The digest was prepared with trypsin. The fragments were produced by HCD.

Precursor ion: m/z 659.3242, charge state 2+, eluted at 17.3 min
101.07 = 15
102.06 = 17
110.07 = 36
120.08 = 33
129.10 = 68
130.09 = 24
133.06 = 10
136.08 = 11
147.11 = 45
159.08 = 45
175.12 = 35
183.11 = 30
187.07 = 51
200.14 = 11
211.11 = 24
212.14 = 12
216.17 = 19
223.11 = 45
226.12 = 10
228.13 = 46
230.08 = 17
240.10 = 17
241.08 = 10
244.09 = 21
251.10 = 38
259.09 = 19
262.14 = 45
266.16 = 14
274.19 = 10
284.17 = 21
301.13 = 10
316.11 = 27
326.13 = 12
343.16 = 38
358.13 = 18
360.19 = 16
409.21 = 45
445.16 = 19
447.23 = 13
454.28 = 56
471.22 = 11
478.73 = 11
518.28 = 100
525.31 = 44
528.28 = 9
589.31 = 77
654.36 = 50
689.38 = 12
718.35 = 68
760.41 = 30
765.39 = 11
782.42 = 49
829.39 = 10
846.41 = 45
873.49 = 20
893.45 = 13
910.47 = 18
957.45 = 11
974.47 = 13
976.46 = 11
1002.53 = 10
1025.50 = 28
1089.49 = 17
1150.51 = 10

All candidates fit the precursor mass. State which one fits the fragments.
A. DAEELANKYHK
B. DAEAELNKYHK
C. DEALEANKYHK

Pick A, DAEELANKYHK. Count of matched b and y ions: 10 for A, 7 for B and 7 for C.

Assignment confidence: high
Assignments:
y1-H2O 129.10
b2 187.07
a2 159.08
y1 147.11
Imm-H 110.07
y6 760.41
b3 316.11
y1-NH3 130.09
y2 284.17
y7 873.49
b4 445.16
Imm-E 102.06
y2-H2O 266.16
y3 447.23
y5 689.38
Imm-Y 136.08
y8 1002.53